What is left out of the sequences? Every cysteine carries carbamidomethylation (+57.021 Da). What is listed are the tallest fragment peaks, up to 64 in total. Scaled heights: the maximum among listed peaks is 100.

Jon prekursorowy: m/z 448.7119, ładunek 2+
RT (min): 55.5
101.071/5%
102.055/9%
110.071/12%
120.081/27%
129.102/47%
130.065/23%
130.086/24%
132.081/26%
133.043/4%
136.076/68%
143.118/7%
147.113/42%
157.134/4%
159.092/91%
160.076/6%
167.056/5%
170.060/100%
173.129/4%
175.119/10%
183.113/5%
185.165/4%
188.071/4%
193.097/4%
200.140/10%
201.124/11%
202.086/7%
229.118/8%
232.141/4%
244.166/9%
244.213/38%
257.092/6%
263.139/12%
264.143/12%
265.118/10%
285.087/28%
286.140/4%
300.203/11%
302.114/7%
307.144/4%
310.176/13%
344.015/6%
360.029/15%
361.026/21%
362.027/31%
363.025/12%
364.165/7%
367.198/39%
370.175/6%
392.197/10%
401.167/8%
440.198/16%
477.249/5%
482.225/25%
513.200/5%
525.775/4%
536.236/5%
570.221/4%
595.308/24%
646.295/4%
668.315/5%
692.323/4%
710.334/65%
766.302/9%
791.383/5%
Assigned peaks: 147.113 is y1 | 310.176 is y2 | 367.198 is y3 | 482.225 is y4 | 595.308 is y5 | 710.334 is y6 | 302.114 is b2 | 129.102 is y1-H2O | 130.086 is y1-NH3 | 692.323 is y6-H2O | 440.198 is prec-NH3^2+ | 286.140 is internal IDG | 401.167 is internal DIDG | 136.076 is immonium Y | 159.092 is immonium W
Ranking:
#1 WDIDGYK - 99%
Formula: C42H57N9O13 | Precursor mass error: +1.9 ppm | Share of listed intensity explained: 45% | Cleavages seen: 6 of 6 | Protein match: Gelsolin repeat protein, putative (EHI_009570, C4LZ32) | Species: Entamoeba histolytica | Neutral mass: 895.409 Da

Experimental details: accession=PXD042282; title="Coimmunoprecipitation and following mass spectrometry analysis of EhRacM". Source organism: Entamoeba histolytica HM-1:IMSS. Sample details: strain: HM-1:IMSS; material: trophozoites; genotype: HA-EhRacM overexpression; treatment: DSP crosslinking; medium: BIS medium; extract: anti-HA co-immunoprecipitation eluate. Digest: trypsin. Note that the instrument was Orbitrap Fusion Lumos.